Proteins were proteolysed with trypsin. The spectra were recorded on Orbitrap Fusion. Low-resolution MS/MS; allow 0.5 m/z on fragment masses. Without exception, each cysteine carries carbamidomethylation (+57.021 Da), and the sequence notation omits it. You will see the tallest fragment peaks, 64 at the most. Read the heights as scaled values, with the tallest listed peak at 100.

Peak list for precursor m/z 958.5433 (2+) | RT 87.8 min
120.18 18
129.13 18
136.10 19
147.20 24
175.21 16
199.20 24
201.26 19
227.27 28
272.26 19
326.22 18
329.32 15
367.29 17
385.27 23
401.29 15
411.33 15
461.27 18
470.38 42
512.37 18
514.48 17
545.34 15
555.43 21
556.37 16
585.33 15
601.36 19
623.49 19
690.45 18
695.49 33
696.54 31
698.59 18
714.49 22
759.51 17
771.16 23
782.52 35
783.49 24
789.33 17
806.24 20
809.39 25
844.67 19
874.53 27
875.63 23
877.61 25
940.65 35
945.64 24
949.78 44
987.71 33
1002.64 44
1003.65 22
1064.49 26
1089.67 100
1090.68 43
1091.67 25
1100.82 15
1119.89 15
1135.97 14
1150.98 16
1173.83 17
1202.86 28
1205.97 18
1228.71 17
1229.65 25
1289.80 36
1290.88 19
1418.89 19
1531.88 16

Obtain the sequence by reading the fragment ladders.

Precursor at m/z 958.5433 and 2+, hence neutral mass 1915.072 Da.

y ions in order from the C-terminus, measured from water plus a proton (19.018):
y1 147.20: +128.18 = K/Q
y ion 470.38: +323.18 = a gap that may be C(+57.02) + Y, or H + W (this step gives no order)
y ion 695.49: +225.11 = a gap that may be K/Q + P (this step gives no order)
y ion 782.52: +87.03 = S
y ion 945.64: +163.12 = Y
y ion 1002.64: +57.00 = G
y ion 1089.67: +87.03 = S
y ion 1202.86: +113.19 = L/I
y ion 1289.80: +86.94 = S
y ion 1418.89: +129.09 = E
y ion 1531.88: +112.99 = L/I
The gap from the last y ion to the whole peptide (MH+) is 384.20, which corresponds to a stretch that the mass alone does not identify

b ladder from the N-terminus, baseline proton = 1.007:
b2 227.27: +226.26 = a gap that may be E + P, or L/I + L/I (this step gives no order)
b4 385.27: +158.00 = a gap that may be A + S, or G + T (this step gives no order)
b ion 714.49: +329.22 = a stretch that the mass alone does not identify

Putting the steps together: (226.26 Da)(158.00 Da)LESLSGYS(225.11 Da)(323.18 Da)(K/Q). This is not a full sequence. L stands for leucine or isoleucine, which have the same mass.

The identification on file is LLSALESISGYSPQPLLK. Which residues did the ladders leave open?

LL weighs 226.168, for the gap of 226.26.
SA weighs 158.069, for the gap of 158.00.
PQ weighs 225.111, for the gap of 225.11.
PLL weighs 323.221, for the gap of 323.18.
Its calculated mass is 1915.067 Da, and the precursor gives 1915.072.

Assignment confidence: high, 99%
Peak identities: y1-H2O = 129.13 | imm. Y = 136.10 | y1 = 147.20 | a2 = 199.20 | b2 = 227.27 | b4-H2O = 367.29 | b4 = 385.27 | y4 = 470.38 | y10++ = 545.34 | y6 = 695.49 | b7 = 714.49 | y7 = 782.52 | y8 = 945.64 | precursor-H2O++ = 949.78 | y9 = 1002.64 | y9 13C = 1003.65 | y10 = 1089.67 | y10 13C = 1090.68 | y11 = 1202.86 | y12 = 1289.80 | y12 13C = 1290.88 | y13 = 1418.89 | y14 = 1531.88